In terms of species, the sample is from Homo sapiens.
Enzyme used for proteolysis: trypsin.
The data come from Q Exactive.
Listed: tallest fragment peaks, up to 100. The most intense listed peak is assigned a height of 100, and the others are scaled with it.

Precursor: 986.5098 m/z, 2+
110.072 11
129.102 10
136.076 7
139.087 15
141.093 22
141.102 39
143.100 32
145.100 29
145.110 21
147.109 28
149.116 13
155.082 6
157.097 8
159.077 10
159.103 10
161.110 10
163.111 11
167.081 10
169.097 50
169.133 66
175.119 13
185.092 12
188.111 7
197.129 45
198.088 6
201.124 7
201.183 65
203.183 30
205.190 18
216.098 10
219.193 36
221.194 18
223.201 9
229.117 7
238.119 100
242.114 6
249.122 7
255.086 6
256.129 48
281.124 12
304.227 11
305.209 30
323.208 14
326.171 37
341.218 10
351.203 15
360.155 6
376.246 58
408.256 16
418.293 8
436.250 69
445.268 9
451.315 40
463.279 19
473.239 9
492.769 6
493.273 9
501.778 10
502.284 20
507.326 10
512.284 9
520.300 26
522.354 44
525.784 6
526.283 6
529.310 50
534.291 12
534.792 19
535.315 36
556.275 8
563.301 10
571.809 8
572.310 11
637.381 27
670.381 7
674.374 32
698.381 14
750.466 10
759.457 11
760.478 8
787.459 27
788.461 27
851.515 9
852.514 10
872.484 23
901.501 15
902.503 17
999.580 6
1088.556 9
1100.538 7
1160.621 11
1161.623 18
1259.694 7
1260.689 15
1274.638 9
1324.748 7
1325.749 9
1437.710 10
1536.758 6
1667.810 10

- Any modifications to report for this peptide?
  Yes. Modification list: an iTRAQ 8-plex tag on the N-terminus.

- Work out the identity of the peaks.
  175.119 (y1 +R); 529.310 (y5); 872.484 (y8 +ITE); 1088.556 (y10 +TD); 1274.638 (y11 +W); 1437.710 (y12 +Y); 1536.758 (y13 +V); 436.250 (b1 +(itraq8)-M); 535.315 (b2 +V); 698.381 (b3 +Y); 1100.538 (b6 +WTD); 512.284 (y5-17); 408.256 (a1); 507.326 (a2); 670.381 (a3); 136.076 (imm Y)

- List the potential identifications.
  (itraq8)-MVYWTDITEPSIGR
Confidence: 99%

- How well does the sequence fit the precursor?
  Calculation gives m/z 986.5112, hence an error of -1.4 ppm.